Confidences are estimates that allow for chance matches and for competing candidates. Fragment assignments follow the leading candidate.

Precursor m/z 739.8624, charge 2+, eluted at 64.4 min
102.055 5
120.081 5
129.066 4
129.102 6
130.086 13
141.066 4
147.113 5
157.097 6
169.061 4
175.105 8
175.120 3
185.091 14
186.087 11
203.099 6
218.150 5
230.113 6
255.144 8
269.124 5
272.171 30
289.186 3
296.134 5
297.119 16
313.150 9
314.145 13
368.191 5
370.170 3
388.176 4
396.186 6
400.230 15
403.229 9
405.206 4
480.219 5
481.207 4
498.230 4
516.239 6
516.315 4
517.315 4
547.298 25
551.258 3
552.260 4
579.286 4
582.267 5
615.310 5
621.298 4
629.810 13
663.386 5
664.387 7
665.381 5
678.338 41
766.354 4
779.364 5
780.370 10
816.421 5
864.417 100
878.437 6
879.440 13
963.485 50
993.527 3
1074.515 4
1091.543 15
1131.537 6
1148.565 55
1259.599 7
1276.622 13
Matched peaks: y1 = 175.120, y2 = 272.171, y3 = 400.230, y4 = 547.298, y5 = 678.338, y6 = 864.417, y7 = 963.485, y8 = 1091.543, y9 = 1148.565, y10 = 1276.622, b5 = 516.239, b6 = 615.310, y2-NH3 = 255.144, y8-NH3 = 1074.515, y9-NH3 = 1131.537, y10-NH3 = 1259.599, b2-H2O = 185.091, b3-H2O = 313.150, b4-H2O = 370.170, b5-H2O = 498.230, a2 = 175.105, internal QG = 186.087, internal TQ = 230.113, internal QGQ = 314.145, immonium F = 120.081
What it could be:
- TTQGQVWMFQPR, probability 0.99
Modified residues: none
Elemental formula: C66H99N19O18S
Monoisotopic mass: 1477.7136 Da
Share of listed intensity explained: 67%
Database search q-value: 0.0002
Source protein: Uncharacterized protein (PBR_1468, D8DTI4)
Protein's organism: Segatella baroniae
Precursor neutral mass: 1477.710 Da
Stretches of unproven order: none

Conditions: The sample was obtained from Segatella baroniae B14. Recorded for this sample: strain: B14; material: cells; medium: M2-B. enzyme=trypsin. Mass spectrometer Q Exactive HF, fragmentation HCD.